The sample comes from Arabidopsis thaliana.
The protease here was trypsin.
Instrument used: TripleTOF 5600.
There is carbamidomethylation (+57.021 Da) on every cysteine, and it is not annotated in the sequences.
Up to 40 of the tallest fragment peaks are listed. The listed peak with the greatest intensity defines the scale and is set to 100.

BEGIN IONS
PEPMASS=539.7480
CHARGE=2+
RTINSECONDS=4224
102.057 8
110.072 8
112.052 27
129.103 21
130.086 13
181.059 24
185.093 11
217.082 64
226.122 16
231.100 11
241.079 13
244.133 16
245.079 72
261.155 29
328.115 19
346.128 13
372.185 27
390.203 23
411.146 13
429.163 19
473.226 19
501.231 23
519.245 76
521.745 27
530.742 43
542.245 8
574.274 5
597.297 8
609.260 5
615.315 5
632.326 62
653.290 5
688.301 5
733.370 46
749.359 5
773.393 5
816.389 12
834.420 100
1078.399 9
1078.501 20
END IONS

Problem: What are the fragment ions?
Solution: y2 +NK at 261.155; y3 +E at 390.203; y4 +E at 519.245; y5 +I at 632.326; y6 +T at 733.370; y7 +T at 834.420; b2 +DE at 245.079; b3 +T at 346.128; y1-H2O at 129.103; y1-NH3 at 130.086; y2-NH3 at 244.133; y3-H2O at 372.185; y4-H2O at 501.231; y8-H2O++ at 473.226; b3-H2O at 328.115; b4-H2O at 429.163; b5-H2O at 542.245; a2 at 217.082; p-H2O++ at 530.742; p at 1078.501; ET internal at 231.100

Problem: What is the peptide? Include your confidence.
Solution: DETTIEENK [0.99]

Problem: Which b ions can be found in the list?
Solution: b2 and b3.

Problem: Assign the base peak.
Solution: The annotation at m/z 834.420 is y7, which stands for the last 7 residues (TTIEENK), charge 1+.

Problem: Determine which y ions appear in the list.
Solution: y2, y3, y4, y5, y6 and y7.

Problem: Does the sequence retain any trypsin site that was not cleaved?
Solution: None present.